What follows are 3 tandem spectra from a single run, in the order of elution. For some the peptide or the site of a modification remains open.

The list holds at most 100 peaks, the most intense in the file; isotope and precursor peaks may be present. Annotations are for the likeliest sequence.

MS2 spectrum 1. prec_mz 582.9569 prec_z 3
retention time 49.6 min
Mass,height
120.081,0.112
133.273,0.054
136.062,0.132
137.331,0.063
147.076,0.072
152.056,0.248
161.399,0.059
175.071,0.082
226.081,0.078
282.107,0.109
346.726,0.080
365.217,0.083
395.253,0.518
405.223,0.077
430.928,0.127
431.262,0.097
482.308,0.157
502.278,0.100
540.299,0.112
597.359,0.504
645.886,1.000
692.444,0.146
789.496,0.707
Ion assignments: 482.308: y4; 692.444: y6 +PL; 346.726: y6 2+; 789.496: y7 +P; 395.253: y7 2+; 597.359: y11 2+; 645.886: y12 2+ +P; 175.071: b2 +SS; 147.076: a2; 365.217: PPAV internal; 405.223: PAVH internal; 502.278: PPAVH internal
Peptide: SSS[Phospho]DPPAVHPPLPPLR
Conf.: uncertain, 55%
Also possible: SS[Phospho]SDPPAVHPPLPPLR - outside chance, 15%; S[Phospho]SSDPPAVHPPLPPLR - outside chance, 15%

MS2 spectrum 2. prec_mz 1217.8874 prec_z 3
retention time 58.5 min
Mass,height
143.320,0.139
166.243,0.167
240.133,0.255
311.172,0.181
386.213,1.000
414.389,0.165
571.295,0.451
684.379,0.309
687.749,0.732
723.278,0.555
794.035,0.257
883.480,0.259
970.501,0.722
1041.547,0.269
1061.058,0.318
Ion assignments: 386.213: y3 +PNR; 571.295: y6 +GGA; 684.379: y7 +L; 883.480: y9 +AQ; 970.501: y10 +S; 1041.547: y11 +A; 240.133: APA internal; 311.172: APAA internal
Peptide: IGPPS[Phospho]PGDDEEEAAAAAGAPAAAGATGDLASAQLGGAPNR
Conf.: outside chance, 35%
Also possible: IGPPSPGDDEEEAAAAAGAPAAAGAT[Phospho]GDLASAQLGGAPNR - outside chance, 25%

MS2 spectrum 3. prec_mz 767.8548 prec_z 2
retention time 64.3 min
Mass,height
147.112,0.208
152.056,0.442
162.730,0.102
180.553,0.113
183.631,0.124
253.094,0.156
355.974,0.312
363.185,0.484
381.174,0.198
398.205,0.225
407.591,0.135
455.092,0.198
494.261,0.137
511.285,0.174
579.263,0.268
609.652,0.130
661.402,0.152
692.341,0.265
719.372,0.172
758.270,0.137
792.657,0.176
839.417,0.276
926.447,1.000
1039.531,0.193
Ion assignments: 147.112: y1 +K; 363.185: y3 +SE; 579.263: y5 +TD; 692.341: y6 +L; 839.417: y7 +F; 926.447: y8 +S; 1039.531: y9 +L; 398.205: b4-H3PO4; 511.285: b5-H3PO4; 253.094: a2
Peptide: S[Phospho]LTNLSFLTDSEK
Conf.: favoured, 65%
Also possible: SLT[Phospho]NLSFLTDSEK - outside chance, 35%

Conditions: Organism(s): Homo sapiens. Sample details: material: cancer cell line. Digested with trypsin. These spectra were measured on Q Exactive Plus.